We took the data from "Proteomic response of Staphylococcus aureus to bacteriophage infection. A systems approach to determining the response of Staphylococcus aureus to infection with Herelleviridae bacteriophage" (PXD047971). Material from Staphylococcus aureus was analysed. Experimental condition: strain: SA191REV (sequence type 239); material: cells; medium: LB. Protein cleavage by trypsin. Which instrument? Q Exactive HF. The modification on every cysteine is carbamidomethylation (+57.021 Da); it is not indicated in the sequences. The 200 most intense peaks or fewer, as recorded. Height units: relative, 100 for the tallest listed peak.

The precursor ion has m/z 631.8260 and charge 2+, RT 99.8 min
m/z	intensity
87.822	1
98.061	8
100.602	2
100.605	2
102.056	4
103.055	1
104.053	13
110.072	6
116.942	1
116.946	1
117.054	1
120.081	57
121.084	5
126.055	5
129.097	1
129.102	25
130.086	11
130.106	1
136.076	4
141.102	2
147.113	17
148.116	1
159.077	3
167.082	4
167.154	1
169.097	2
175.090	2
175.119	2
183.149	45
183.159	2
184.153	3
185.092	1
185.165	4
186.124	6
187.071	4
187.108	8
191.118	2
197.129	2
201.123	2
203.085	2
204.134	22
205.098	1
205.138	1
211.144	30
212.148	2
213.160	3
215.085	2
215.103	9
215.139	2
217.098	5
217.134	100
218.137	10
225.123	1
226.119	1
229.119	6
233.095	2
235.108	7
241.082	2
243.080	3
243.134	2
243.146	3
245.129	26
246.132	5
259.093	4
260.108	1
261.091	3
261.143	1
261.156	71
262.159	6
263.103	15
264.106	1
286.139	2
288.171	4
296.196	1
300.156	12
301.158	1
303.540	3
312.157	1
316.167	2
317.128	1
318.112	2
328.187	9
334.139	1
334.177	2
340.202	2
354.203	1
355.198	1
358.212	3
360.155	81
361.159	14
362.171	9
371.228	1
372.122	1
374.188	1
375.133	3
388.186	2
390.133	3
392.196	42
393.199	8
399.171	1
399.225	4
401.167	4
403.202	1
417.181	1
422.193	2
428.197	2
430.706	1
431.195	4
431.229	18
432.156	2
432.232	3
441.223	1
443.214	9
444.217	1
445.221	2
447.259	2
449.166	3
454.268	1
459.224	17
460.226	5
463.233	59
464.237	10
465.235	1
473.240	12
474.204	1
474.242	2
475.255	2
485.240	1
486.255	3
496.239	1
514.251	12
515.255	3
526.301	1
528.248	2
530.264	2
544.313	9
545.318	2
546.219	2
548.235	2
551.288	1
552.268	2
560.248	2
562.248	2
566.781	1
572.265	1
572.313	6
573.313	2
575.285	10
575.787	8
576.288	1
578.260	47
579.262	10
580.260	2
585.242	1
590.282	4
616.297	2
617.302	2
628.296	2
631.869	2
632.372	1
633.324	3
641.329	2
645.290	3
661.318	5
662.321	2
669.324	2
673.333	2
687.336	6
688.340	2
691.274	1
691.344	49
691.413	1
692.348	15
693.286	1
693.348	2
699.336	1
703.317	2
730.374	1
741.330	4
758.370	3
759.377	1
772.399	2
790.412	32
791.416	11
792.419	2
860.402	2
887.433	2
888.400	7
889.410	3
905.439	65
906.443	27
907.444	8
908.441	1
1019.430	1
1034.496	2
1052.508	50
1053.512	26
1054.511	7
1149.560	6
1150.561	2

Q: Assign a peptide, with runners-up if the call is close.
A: LPFDVLDAMGGK [0.99]

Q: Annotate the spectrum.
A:
  147.11 y1
  204.13 y2
  261.16 y3
  392.20 y4
  463.23 y5
  578.26 y6
  691.34 y7
  790.41 y8
  905.44 y9
  1052.51 y10
  1149.56 y11
  575.29 y11++
  211.14 b2
  358.21 b3
  473.24 b4
  572.31 b5
  129.10 y1-H2O
  130.09 y1-NH3
  186.12 y2-H2O
  187.11 y2-NH3
  243.15 y3-H2O
  374.19 y4-H2O
  560.25 y6-H2O
  673.33 y7-H2O
  772.40 y8-H2O
  887.43 y9-H2O
  1034.50 y10-H2O
  340.20 b3-H2O
  183.15 a2
  544.31 a5
  159.08 DA-CO internal
  175.09 AM-CO internal
  185.17 VL-CO internal
  187.07 DA internal
  201.12 LD-CO internal
  203.09 AM internal
  213.16 VL internal
  215.10 DV internal
  217.13 PF-CO internal
  229.12 LD internal
  235.11 FD-CO internal
  245.13 PF internal
  260.11 AMG internal
  263.10 FD internal
  300.16 LDA internal
  317.13 AMGG internal
  318.11 DAM internal
  328.19 DVL internal
  360.16 PFD internal
  362.17 FDV internal
  375.13 DAMG internal
  399.23 VLDA internal
  431.20 LDAM internal
  443.21 DVLD internal
  459.22 PFDV internal
  475.26 FDVL internal
  687.34 PFDVLD internal
  104.05 Imm-M
  120.08 Imm-F
  121.08 Imm-F iso1
  130.11 y1-H2O iso1
  148.12 y1 iso1
  184.15 a2 iso1
  205.14 y2 iso1
  212.15 b2 iso1
  218.14 PF-CO internal iso1
  246.13 PF internal iso1
  262.16 y3 iso1
  264.11 FD internal iso1
  301.16 LDA internal iso1
  361.16 PFD internal iso1
  393.20 y4 iso1
  444.22 DVLD internal iso1
  460.23 PFDV internal iso1
  464.24 y5 iso1
  474.24 b4 iso1
  545.32 a5 iso1
  573.31 b5 iso1
  575.79 y11++ iso1
  576.29 y11++ iso2
  579.26 y6 iso1
  580.26 y6 iso2
  688.34 PFDVLD internal iso1
  692.35 y7 iso1
  693.35 y7 iso2
  791.42 y8 iso1
  792.42 y8 iso2
  906.44 y9 iso1
  907.44 y9 iso2
  908.44 y9 iso3
  1053.51 y10 iso1
  1054.51 y10 iso2
  1150.56 y11 iso1

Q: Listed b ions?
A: b2, b3, b4 and b5.

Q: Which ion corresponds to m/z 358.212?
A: The ion b3 gives the peak at m/z 358.212; it corresponds to the first 3 residues (LPF), charge 1+.

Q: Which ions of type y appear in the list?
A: y1, y2, y3, y4, y5, y6, y7, y8, y9, y10 and y11.